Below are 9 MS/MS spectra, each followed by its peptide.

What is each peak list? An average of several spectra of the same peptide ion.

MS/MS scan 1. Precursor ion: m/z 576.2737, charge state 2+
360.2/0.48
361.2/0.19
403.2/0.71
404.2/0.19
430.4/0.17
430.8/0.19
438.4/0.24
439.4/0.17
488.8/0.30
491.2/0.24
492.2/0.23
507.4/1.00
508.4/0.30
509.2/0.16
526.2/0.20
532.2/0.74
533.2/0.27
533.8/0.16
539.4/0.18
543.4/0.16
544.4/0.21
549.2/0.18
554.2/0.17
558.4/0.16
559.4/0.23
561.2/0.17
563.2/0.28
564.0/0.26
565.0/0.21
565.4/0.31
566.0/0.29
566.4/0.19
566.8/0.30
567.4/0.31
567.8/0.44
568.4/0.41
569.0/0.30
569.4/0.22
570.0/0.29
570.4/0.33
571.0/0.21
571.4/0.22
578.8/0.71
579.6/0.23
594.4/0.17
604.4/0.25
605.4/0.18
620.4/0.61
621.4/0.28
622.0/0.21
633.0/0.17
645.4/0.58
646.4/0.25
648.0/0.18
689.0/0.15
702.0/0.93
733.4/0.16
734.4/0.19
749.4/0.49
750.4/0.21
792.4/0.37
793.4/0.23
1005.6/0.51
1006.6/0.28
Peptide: E(-18.01)YQELM(+15.99)NVK 0.99
Modifications: cyclisation to pyroglutamate on E1 and oxidation on M6
Annotated peaks: y3 = 360.2, b3 = 403.2, b3 isotope = 404.2, y4 = 507.4, y4 isotope = 508.4, b4 = 532.2, b4 isotope = 533.2, parent-H2O++ = 567.4, y5 = 620.4, y5 isotope = 621.4, b5 = 645.4, b5 isotope = 646.4, y6 = 749.4, y6 isotope = 750.4, b6 = 792.4, b6 isotope = 793.4, b8 = 1005.6, b8 isotope = 1006.6

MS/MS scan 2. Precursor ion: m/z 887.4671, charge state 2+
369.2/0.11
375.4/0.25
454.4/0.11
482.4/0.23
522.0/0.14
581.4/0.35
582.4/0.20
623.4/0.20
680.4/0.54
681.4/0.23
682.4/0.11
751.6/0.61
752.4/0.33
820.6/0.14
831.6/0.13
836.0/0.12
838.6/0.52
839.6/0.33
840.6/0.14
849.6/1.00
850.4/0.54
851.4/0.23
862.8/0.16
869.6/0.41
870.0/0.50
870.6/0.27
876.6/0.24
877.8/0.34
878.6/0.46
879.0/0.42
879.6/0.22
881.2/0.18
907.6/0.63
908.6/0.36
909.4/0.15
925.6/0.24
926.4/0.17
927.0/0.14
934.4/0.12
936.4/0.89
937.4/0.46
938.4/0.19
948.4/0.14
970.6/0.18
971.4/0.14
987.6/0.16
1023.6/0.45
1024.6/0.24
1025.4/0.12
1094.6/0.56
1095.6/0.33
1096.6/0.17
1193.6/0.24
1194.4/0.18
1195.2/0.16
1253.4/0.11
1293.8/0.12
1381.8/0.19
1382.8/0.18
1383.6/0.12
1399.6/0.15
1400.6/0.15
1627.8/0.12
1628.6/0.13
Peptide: Q(-17.03)ASVIVVASSPETFDLK 0.99
Modifications: cyclisation to pyroglutamate on Q1
Annotated peaks: b4 = 369.2, y3 = 375.4, a5 = 454.4, b5 = 482.4, b6 = 581.4, y5 = 623.4, b7 = 680.4, b7 isotope = 681.4, b8 = 751.6, b9-H2O = 820.6, b9 = 838.6, b9 isotope = 839.6, y7 = 849.6, y7 isotope = 850.4, parent-H2O++ = 878.6, b10-H2O = 907.6, b10-H2O isotope = 908.6, b10 = 925.6, b10 isotope = 926.4, y8 = 936.4, y8 isotope = 937.4, y9 = 1023.6, y9 isotope = 1024.6, y10 = 1094.6, y10 isotope = 1095.6, y11 = 1193.6, y11 isotope = 1194.4, b14-H2O = 1381.8, b14-H2O isotope = 1382.8, b14 = 1399.6, b14 isotope = 1400.6, b16 = 1627.8

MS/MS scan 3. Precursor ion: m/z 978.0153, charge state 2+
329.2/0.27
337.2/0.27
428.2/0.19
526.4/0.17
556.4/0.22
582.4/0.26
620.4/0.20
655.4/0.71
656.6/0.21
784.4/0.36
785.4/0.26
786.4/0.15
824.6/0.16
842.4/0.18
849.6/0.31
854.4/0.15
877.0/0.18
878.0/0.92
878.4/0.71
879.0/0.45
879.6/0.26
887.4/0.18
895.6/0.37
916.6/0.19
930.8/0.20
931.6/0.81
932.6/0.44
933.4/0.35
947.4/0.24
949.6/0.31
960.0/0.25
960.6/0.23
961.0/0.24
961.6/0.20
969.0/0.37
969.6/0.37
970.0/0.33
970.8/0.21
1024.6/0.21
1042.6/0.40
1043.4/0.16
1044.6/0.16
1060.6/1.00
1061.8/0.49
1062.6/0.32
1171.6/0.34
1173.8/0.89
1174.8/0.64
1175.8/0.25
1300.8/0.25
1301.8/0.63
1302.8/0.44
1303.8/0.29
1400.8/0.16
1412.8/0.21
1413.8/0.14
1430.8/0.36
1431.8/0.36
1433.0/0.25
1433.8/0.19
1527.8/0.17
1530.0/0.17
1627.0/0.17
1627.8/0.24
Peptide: AEGPAVEKLEFEVQVGPR 0.99
Modifications: none
Annotated peaks: y3 = 329.2, b4-H2O = 337.2, y4 = 428.2, y5 = 556.4, y6 = 655.4, y6 isotope = 656.6, y7 = 784.4, y15++ = 849.6, y16++ = 878.0, b9 = 895.6, y8 = 931.6, y8 isotope = 932.6, parent-H2O++ = 969.0, b10 = 1024.6, y9 = 1060.6, b11 = 1171.6, y10 = 1173.8, y10 isotope = 1174.8, b12 = 1300.8, y11 = 1301.8, y11 isotope = 1302.8, y12-H2O = 1412.8, y12 = 1430.8, y12 isotope = 1431.8, b14 = 1527.8, y13 = 1530.0, b15 = 1627.0

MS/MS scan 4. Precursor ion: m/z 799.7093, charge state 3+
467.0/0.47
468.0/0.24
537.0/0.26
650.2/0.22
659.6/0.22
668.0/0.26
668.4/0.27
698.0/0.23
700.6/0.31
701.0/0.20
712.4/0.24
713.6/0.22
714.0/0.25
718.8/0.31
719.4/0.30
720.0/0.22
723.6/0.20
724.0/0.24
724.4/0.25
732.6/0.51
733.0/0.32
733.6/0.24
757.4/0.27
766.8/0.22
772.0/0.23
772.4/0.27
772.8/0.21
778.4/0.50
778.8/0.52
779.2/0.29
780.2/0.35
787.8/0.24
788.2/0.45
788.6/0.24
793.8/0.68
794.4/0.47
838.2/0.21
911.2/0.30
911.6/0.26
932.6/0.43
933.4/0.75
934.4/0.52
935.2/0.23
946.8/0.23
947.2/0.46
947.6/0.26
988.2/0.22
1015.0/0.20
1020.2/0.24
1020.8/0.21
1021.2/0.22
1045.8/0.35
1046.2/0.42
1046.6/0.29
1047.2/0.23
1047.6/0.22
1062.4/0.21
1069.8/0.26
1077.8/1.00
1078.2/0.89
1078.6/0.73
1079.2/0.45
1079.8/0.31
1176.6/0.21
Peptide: IEDM(+15.99)AM(+15.99)M(+15.99)THLNEPSVLYNLK 0.99
Modifications: oxidation on M4, oxidation on M6 and oxidation on M7
Annotated peaks: y5 = 650.2, b11++ = 668.4, y12++ = 714.0, b12++ = 732.6, parent-H2O+++ = 793.8, y14++ = 838.2, y15++ = 911.6, y8 = 933.4, y8 isotope = 934.4, y16++ = 947.2, y17++ = 1020.8, y9 = 1062.4, y18++ = 1077.8, y10 = 1176.6

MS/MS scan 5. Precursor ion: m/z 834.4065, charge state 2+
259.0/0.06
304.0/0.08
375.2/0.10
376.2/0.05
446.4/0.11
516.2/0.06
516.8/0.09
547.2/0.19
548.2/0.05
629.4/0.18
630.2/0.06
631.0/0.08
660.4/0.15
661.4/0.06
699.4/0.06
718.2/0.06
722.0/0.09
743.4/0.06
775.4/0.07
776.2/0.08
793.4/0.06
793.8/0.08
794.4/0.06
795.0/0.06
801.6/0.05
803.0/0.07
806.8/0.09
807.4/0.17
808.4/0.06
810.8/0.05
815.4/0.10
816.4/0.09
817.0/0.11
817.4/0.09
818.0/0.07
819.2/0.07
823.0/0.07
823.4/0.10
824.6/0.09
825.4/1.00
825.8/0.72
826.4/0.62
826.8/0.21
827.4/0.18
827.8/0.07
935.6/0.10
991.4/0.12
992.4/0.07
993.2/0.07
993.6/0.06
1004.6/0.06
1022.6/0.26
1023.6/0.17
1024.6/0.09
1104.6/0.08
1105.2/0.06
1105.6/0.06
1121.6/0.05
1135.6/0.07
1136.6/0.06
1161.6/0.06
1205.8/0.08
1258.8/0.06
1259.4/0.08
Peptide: QM(+15.99)EQISQFLTAAER 0.99
Modifications: oxidation on M2
Annotated peaks: b2-NH3 = 259.0, y2 = 304.0, y3 = 375.2, y4 = 446.4, b4-NH3 = 516.2, y5 = 547.2, y5 isotope = 548.2, b5-NH3 = 629.4, y6 = 660.4, y6 isotope = 661.4, y7 = 807.4, y7 isotope = 808.4, parent-H2O++ = 825.4, y8 = 935.6, b8-NH3 = 991.4, b8-NH3 isotope = 992.4, y9-H2O = 1004.6, y9 = 1022.6, y9 isotope = 1023.6, b9-NH3 = 1104.6, b9 = 1121.6, y10 = 1135.6, y10 isotope = 1136.6

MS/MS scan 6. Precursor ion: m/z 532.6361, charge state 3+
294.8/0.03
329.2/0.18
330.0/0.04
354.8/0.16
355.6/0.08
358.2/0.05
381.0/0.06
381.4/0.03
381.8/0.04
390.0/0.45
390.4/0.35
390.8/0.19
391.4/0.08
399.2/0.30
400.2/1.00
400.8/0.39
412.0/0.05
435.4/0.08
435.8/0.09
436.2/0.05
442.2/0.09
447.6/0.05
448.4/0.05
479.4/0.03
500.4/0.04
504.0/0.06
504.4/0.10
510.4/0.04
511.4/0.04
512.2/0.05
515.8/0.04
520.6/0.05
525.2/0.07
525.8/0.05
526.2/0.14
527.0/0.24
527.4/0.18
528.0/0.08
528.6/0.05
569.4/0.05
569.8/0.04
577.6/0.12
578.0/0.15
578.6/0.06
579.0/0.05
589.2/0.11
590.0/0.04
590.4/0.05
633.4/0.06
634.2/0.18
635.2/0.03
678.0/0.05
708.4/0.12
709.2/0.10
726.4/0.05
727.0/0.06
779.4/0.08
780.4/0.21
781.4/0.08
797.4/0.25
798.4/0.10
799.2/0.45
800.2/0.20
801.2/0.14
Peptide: LQGLLNSAPLM(+15.99)LPGR 0.99
Modifications: oxidation on M11
Annotated peaks: y3 = 329.2, b7-H2O++ = 354.8, b8-H2O++ = 390.4, b8++ = 399.2, y7++ = 400.2, y8++ = 435.8, y4 = 442.2, b10++ = 504.4, b5 = 525.2, y10-H2O++ = 527.4, b11++ = 578.0, y5 = 589.2, b12++ = 634.2, b7 = 726.4, b8-H2O = 779.4, b8-NH3 = 780.4, b8-NH3 isotope = 781.4, b8 = 797.4, b8 isotope = 798.4

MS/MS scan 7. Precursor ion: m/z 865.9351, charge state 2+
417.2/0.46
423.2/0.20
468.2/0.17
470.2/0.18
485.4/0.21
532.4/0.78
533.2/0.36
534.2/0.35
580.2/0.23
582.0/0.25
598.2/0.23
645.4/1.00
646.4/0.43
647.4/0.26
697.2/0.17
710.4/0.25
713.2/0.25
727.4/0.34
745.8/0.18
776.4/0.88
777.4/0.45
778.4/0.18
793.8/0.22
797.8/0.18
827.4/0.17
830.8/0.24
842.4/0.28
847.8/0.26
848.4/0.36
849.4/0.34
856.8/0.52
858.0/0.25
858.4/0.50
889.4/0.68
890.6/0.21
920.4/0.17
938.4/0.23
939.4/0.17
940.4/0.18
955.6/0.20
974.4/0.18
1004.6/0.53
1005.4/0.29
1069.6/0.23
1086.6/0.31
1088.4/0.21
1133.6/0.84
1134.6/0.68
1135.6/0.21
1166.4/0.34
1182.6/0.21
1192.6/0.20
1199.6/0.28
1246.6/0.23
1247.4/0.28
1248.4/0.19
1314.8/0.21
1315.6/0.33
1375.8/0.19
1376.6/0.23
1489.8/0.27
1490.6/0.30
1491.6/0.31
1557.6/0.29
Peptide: LQNEIEDLMLDLER 0.99
Modifications: none
Annotated peaks: y3 = 417.2, b4-NH3 = 468.2, b4 = 485.4, y4 = 532.4, y5 = 645.4, y5 isotope = 646.4, b6-NH3 = 710.4, b6 = 727.4, y6 = 776.4, y6 isotope = 777.4, b7 = 842.4, parent-H2O++ = 856.8, y7 = 889.4, y7 isotope = 890.6, b8-NH3 = 938.4, b8-NH3 isotope = 939.4, b8 = 955.6, y8 = 1004.6, y8 isotope = 1005.4, b9-NH3 = 1069.6, b9 = 1086.6, y9 = 1133.6, y9 isotope = 1134.6, b10-NH3 = 1182.6, b10 = 1199.6, y10 = 1246.6, b11 = 1314.8, y11 = 1375.8, y12 = 1489.8

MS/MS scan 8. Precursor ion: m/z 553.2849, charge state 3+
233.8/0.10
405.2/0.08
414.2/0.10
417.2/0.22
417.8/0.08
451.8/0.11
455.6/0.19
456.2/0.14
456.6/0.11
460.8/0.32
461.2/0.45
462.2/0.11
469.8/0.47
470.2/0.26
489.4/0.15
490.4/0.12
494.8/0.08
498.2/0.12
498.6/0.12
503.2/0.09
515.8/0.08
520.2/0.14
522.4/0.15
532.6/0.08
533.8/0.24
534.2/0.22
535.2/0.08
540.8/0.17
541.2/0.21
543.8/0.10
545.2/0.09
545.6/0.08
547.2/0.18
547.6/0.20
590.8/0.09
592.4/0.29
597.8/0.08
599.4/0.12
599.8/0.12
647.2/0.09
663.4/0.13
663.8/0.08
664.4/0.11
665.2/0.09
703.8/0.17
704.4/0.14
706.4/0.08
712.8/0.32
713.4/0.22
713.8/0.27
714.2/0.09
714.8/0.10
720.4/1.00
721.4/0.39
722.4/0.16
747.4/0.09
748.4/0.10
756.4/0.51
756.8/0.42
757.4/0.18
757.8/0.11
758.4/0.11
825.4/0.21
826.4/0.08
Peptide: GGHIDLTMLGAMQVSK 0.99
Modifications: none
Annotated peaks: y8++ = 417.2, b9-H2O++ = 460.8, y4 = 461.2, b9++ = 469.8, b10++ = 498.2, parent-H2O+++ = 547.6, y5 = 592.4, b12++ = 599.4, b13++ = 663.8, y13++ or b14-H2O++ = 703.8, b14++ = 712.8, y7 = 720.4, y7 isotope = 721.4, b15++ = 756.4, b8 = 825.4, b8 isotope = 826.4

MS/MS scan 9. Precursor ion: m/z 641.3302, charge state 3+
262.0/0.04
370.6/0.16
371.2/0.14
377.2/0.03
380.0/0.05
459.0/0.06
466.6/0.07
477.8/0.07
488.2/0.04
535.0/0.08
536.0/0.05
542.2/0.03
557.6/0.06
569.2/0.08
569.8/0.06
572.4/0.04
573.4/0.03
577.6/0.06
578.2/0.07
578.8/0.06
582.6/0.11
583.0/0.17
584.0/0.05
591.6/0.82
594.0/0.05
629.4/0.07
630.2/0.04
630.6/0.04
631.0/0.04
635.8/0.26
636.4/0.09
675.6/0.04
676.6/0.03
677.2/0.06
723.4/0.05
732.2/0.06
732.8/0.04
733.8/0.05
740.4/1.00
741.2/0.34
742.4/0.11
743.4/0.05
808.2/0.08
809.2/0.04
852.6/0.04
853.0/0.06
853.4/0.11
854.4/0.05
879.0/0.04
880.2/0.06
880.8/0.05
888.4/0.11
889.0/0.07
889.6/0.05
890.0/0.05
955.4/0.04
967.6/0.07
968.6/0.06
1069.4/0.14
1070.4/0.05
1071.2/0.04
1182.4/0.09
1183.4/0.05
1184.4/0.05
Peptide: EM(+15.99)M(+15.99)GDVLFNIPALQLAK 0.90
Modifications: oxidation on M2 and oxidation on M3
Annotated peaks: y7++ = 370.6, y5 = 572.4, b10-H2O++ = 583.0, b10++ = 591.6, b6-H2O = 677.2, y7 = 740.4, b7 = 808.2, b7 isotope = 809.2, y8 = 853.4, y8 isotope = 854.4, b8 = 955.4, y9 = 967.6, b9 = 1069.4, b9 isotope = 1070.4, b10 = 1182.4, b10 isotope = 1183.4

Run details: The sample was sourced from Danio rerio. The experiment used CID for fragmentation. Fragment tolerance: 0.5 m/z.